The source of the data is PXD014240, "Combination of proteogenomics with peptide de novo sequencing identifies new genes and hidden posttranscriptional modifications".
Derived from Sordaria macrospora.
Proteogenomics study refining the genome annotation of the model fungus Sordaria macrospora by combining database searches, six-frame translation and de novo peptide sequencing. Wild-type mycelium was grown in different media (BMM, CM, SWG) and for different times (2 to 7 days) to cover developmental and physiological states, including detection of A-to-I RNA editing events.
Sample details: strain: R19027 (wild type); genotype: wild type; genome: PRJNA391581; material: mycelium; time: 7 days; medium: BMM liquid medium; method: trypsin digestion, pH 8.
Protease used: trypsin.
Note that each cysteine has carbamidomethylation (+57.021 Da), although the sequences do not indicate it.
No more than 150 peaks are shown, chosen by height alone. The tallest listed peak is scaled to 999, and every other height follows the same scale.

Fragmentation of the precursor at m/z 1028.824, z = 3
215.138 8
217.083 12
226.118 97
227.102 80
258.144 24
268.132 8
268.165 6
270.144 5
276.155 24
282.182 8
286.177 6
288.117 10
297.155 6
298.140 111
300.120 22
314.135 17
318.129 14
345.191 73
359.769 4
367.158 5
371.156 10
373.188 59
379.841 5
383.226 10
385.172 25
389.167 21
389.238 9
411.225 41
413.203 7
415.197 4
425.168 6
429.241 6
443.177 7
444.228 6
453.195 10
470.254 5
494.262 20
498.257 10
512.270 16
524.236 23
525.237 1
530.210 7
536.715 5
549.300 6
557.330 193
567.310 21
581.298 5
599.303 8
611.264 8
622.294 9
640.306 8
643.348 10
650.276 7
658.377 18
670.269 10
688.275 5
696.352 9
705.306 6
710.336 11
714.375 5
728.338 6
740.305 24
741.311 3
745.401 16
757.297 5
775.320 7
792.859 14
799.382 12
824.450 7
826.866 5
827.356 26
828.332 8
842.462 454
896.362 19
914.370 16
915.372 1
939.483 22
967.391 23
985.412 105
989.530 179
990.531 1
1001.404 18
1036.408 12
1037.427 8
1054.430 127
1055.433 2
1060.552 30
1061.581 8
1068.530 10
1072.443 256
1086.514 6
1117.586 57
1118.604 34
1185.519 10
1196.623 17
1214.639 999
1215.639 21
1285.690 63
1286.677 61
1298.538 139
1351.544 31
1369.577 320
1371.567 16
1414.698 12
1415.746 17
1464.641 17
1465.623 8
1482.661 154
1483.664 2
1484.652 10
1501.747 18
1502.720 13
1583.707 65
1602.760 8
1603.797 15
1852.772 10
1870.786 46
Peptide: APEPESESSASPEAITSEAPGAFPSTPAIEK [confident]
Mods: none
Calculated monoisotopic mass: 3083.4459 Da
Intensity explained: 84%
Taxon: Sordaria macrospora
Labelled peaks:
* 276.155 = y2
* 389.238 = y3
* 557.330 = y5
* 658.377 = y6
* 745.401 = y7
* 842.462 = y8
* 989.530 = y9
* 1117.586 = y11
* 1214.639 = y12
* 1285.690 = y13
* 643.348 = y13++
* 1501.747 = y15
* 298.140 = b3
* 524.236 = b5
* 611.264 = b6
* 740.305 = b7
* 914.370 = b9
* 985.412 = b10
* 1072.443 = b11
* 1298.538 = b13
* 1369.577 = b14
* 1482.661 = b15
* 1583.707 = b16
* 258.144 = y2-H2O
* 824.450 = y8-H2O
* 1196.623 = y12-H2O
* 896.362 = b9-H2O
* 967.391 = b10-H2O
* 1054.430 = b11-H2O
* 1464.641 = b15-H2O
* 270.144 = a3
* 215.138 = int IT
* 217.083 = int ES
* 226.118 = int APG
* 227.102 = int PE
* 268.165 = int AIT-H2O
* 282.182 = int PAI
* 286.177 = int AIT
* 288.117 = int SEA
* 297.155 = int APGA
* 300.120 = int TSE-H2O
* 314.135 = int PES
* 318.129 = int TSE
* 373.188 = int PGAF
* 383.226 = int TPAI
* 385.172 = int ASPE
* 389.167 = int TSEA
* 411.225 = int PEAI
* 443.177 = int EPES
* 453.195 = int PEPE
* 512.270 = int PEAIT
* 530.210 = int PESES
* 567.310 = int PSTPAI
* 599.303 = int PEAITS
* 525.237 = b5 13C
* 741.311 = b7 13C
* 915.372 = b9 13C
* 990.531 = y9 13C
* 1055.433 = b11-H2O 13C
* 1215.639 = y12 13C
* 1483.664 = b15 13C